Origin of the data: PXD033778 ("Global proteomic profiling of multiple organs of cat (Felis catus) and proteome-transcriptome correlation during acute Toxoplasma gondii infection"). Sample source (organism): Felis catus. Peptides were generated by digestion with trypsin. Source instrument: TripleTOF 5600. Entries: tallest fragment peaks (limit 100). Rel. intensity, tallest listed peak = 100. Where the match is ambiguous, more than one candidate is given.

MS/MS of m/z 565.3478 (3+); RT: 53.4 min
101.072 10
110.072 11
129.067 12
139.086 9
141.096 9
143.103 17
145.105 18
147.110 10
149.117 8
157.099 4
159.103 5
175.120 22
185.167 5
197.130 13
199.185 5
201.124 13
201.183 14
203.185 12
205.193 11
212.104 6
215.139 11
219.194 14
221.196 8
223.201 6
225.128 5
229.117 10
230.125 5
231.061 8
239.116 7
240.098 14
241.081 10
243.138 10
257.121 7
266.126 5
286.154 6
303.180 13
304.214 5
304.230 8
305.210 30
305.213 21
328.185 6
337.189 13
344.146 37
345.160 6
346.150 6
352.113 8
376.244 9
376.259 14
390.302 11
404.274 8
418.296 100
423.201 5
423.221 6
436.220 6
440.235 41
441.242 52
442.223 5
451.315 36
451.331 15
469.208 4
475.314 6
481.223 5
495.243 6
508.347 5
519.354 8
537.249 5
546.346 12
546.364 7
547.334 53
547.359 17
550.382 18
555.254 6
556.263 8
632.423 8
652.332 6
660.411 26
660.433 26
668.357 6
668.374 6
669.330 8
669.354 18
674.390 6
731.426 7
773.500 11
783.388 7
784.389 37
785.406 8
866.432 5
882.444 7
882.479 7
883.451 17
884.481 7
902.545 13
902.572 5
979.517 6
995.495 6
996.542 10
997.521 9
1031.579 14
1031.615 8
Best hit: [iTRAQ8plex]-LEILEELVK[iTRAQ8plex] - 0.90
PTMs: an iTRAQ 8-plex tag on the N-terminus and an iTRAQ 8-plex tag on K9
Elemental formula: C64[13C]14H136N16[15N]2O22
Calculated mass: 1693.0487 Da
Intensity explained: 25%
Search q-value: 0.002
From protein: Tenascin XB (TNXB, A0ABI7YZP1)
Observed mass: 1693.022 Da
Order not fixed by the main ion series: none
Matched peaks: 451.315 -> y(1) +K[iTRAQ8plex], 550.382 -> y(2) +V, 418.296 -> b(1) +[iTRAQ8plex]-L, 547.334 -> b(2) +E, 660.411 -> b(3) +I, 773.500 -> b(4) +L, 902.545 -> b(5) +E, 1031.579 -> b(6) +E, 390.302 -> a(1), 632.423 -> a(3), 305.210 -> intact tag